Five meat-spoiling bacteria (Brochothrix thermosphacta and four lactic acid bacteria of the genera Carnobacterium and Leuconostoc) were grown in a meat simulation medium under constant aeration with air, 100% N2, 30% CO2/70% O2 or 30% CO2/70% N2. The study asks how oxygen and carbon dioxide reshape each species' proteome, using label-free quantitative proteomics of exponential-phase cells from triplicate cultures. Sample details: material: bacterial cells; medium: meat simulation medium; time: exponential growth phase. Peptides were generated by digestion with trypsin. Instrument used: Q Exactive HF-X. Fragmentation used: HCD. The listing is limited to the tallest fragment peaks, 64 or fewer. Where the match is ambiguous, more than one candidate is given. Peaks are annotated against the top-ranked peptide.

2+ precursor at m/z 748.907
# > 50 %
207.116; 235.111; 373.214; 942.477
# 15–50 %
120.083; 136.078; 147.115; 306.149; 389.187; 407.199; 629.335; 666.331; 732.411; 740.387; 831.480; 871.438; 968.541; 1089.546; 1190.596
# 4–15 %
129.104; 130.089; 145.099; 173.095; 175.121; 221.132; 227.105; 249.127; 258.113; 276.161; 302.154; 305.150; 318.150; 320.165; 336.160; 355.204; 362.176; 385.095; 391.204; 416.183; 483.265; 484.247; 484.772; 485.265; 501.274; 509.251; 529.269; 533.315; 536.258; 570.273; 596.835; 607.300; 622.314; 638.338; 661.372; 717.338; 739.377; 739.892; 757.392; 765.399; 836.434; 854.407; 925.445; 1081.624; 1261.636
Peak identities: {"175.121": "y1+", "533.315": "y5+", "661.372": "y6+", "732.411": "y7+", "831.480": "y8+", "968.541": "y9+", "484.772": "y9++", "1081.624": "y10+", "416.183": "b4+", "529.269": "b5+", "666.331": "b6+", "765.399": "b7+", "836.434": "b8+", "596.835": "y11-NH3++", "501.274": "a5+", "638.338": "a6+", "740.387": "precursor-NH3++"}
First choice: ASEQLHVAQSAISR [0.90]
Mods: none
Elemental formula: C62H105N21O22
Bonds covered: 7 of 13
Protein match: LysR family transcriptional regulator (gltC, A0A1D2KXY6)
Precursor neutral mass: 1495.799 Da
Order taken from the database: A1-Q4, S10-S13